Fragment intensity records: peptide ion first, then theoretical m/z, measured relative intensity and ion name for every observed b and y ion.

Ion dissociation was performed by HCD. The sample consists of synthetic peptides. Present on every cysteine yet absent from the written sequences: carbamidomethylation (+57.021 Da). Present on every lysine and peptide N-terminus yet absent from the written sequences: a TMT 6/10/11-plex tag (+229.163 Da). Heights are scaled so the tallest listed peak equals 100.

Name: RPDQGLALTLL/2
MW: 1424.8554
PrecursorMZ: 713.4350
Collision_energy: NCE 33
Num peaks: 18
132.10 2 y1
245.19 18 y2
346.23 3 y3
386.27 8 b1
392.22 2 b5(2+)
448.76 10 b6(2+)
484.28 39 b7(2+)
540.82 57 b8(2+)
591.35 100 b9(2+)
598.35 24 b3
647.89 36 b10(2+)
726.41 1 b4
783.43 1 b5
828.52 2 y8
896.52 3 b6
967.55 8 b7
1080.64 8 b8
1181.68 7 b9

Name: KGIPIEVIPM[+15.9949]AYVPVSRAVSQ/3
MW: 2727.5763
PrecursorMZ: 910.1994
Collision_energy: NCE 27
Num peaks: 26
147.08 2 y1
234.11 3 y2
379.27 3 b3(2+)
422.24 1 y8(2+)
484.34 3 b5(2+)
548.86 10 b6(2+)
598.39 48 b7(2+)
647.35 1 y6
654.94 100 b8(2+)
703.46 1 b9(2+)
710.87 44 y13(2+)
757.53 4 b3
767.41 4 y14(2+)
776.98 3 b10(2+)
812.50 5 b11(2+)
843.47 26 y8
894.03 6 b12(2+)
942.54 5 y9
943.56 10 b13(2+)
1096.71 1 b6
1105.60 4 y10
1176.64 3 y11
1195.78 4 b7
1248.24 2 b19(2+)
1308.87 22 b8
1420.73 21 y13

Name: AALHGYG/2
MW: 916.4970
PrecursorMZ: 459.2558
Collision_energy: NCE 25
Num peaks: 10
239.10 4 y2
296.12 8 y3
311.70 50 b4(2+)
340.21 100 b5(2+)
372.24 3 b2
421.74 54 b6(2+)
433.18 8 y4
485.33 33 b3
622.39 20 b4
679.41 5 b5

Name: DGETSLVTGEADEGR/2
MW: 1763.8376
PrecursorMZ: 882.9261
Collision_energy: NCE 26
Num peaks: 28
175.12 12 y1
232.14 35 y2
345.20 32 b1
361.18 100 y3
402.22 4 b2
476.21 4 y4
531.26 27 b3
547.25 27 y5
632.31 10 b4
676.29 1 y6
719.34 12 b5
733.31 11 y7
832.42 25 b6
834.36 24 y8
931.49 37 b7
933.43 14 y9
1032.54 15 b8
1046.51 7 y10
1089.56 3 b9
1133.54 10 y11
1218.61 22 b10
1234.59 20 y12
1289.64 6 b11
1363.63 3 y13
1404.67 50 b12
1420.66 20 y14
1533.71 16 b13
1590.73 5 b14

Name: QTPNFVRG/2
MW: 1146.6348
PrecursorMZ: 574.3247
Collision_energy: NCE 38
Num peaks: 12
232.14 16 y2
331.21 7 y3
358.23 78 b1
459.28 78 b2
478.28 8 y4
536.81 28 b7(2+)
592.32 3 y5
670.37 100 b4
689.37 62 y6
790.42 48 y7
817.44 58 b5
916.51 14 b6

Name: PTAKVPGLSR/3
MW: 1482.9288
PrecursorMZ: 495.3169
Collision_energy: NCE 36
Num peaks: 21
175.12 98 y1
262.15 8 y2
265.16 3 y5(2+)
375.24 3 y3
428.27 15 b2
428.79 78 b4(2+)
432.26 6 y4
478.32 100 b5(2+)
493.32 9 y7(2+)
499.31 10 b3
528.84 19 y8(2+)
529.31 79 y5
555.36 93 b7(2+)
579.36 21 y9(2+)
611.90 53 b8(2+)
655.42 81 b9(2+)
856.57 3 b4
955.63 4 b5
985.64 4 y7
1056.67 3 y8
1157.72 8 y9

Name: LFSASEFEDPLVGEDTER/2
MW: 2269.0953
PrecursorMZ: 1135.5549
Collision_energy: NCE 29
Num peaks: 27
175.12 6 y1
343.25 14 b1
405.21 14 y3
490.32 9 b2
520.24 4 y4
577.35 8 b3
648.39 8 b4
706.30 7 y6
735.42 5 b5
805.37 3 y7
864.47 9 b6
1011.53 5 b7
1015.51 100 y9
1130.53 6 y10
1140.58 8 b8
1255.60 71 b9
1259.57 3 y11
1406.64 6 y12
1465.74 3 b11
1535.69 2 y13
1564.81 5 b12
1622.72 6 y14
1693.76 4 y15
1750.87 1 b14
1780.79 6 y16
1865.90 4 b15
1927.86 8 y17